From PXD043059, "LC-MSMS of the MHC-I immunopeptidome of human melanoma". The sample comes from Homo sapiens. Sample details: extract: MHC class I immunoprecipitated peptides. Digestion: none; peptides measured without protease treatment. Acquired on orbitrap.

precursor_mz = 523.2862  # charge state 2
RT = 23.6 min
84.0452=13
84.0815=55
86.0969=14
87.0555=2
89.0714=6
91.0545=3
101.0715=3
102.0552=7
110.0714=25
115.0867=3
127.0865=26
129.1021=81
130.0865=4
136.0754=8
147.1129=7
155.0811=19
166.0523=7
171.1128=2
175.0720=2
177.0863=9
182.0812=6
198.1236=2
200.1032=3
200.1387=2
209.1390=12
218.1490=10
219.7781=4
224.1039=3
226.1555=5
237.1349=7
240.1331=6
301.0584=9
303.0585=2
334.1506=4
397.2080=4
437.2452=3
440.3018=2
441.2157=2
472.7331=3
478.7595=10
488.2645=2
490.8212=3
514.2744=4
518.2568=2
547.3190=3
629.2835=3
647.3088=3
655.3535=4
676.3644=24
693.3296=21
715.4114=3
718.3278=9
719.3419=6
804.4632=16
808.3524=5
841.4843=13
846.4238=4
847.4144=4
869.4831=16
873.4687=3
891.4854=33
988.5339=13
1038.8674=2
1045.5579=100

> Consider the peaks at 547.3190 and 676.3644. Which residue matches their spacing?
The gap is 129.0454, which matches glutamate (E), residue mass 129.0426.

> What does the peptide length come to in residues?
Residue count: 10.

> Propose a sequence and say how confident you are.
GPSKERTLSA
Conf.: very high

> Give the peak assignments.
m/z 1045.5579: parent
m/z 84.0815: Imm-K-NH3
m/z 891.4854: y(8)
m/z 127.0865: a(2)
m/z 676.3644: y(6)
m/z 155.0811: b(2)
m/z 804.4632: y(7)
m/z 869.4831: b(8)
m/z 86.0969: Imm-L/I
m/z 841.4843: a(8)
m/z 988.5339: y(9)
m/z 84.0452: Imm-E-H2O
m/z 478.7595: b(9)++
m/z 177.0863: y(2)
m/z 102.0552: Imm-E
m/z 514.2744: parent-H2O++
m/z 655.3535: b(6)
m/z 547.3190: y(5)
m/z 873.4687: y(8)-H2O
m/z 437.2452: y(8)-H2O++
m/z 224.1039: b(3)-H2O

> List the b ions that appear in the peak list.
b2, b6, b8 and b9.